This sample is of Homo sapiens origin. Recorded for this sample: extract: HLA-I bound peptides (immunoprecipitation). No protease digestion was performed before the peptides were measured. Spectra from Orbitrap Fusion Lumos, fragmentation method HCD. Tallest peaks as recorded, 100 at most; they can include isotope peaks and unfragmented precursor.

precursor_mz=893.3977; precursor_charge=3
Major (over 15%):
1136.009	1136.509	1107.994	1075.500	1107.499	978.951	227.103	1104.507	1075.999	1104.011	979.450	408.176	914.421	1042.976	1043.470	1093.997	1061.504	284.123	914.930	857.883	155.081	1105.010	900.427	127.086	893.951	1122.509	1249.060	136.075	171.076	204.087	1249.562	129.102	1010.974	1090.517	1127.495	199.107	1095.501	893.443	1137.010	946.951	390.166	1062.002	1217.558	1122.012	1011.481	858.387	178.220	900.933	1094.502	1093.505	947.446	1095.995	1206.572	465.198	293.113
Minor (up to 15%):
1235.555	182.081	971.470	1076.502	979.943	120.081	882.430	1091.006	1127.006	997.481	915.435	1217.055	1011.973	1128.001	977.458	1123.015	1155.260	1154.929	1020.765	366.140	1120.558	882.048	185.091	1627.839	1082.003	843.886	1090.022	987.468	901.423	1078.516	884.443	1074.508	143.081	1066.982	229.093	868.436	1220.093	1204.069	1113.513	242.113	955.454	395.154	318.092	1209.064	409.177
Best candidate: DSDAASQRM(ox)EPRAPWIEQEGPEY, strong, 90%
Chemical formula: C113H168N32O42S | Monoisotopic mass: 2677.1715 Da | Precursor error: -0.1 ppm | Share of listed intensity explained: 40% | Backbone bonds with an ion: 8 of 22 | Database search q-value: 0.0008 | Source protein: HLA class I histocompatibility antigen, A alpha chain (HLA-A, P04439) | Residues: 61-83 | Observed mass: 2677.171 Da
Fragment annotation: [(182.081, "y1"), (408.176, "y3"), (465.198, "y4"), (318.092, "b3"), (857.883, "b15++"), (914.421, "b16++"), (978.951, "b17++"), (1042.976, "b18++"), (1107.499, "b19++"), (1136.009, "b20++"), (1249.060, "b22++"), (293.113, "y2-H2O"), (390.166, "y3-H2O"), (1127.006, "b20-H2O++"), (284.123, "EGP internal"), (136.075, "immonium Y"), (409.177, "y3 M+1"), (858.387, "b15++ M+1"), (914.930, "b16++ M+1"), (915.435, "b16++ M+2"), (979.450, "b17++ M+1"), (979.943, "b17++ M+2"), (1043.470, "b18++ M+1"), (1107.994, "b19++ M+1"), (1136.509, "b20++ M+1"), (1137.010, "b20++ M+2"), (1249.562, "b22++ M+1")]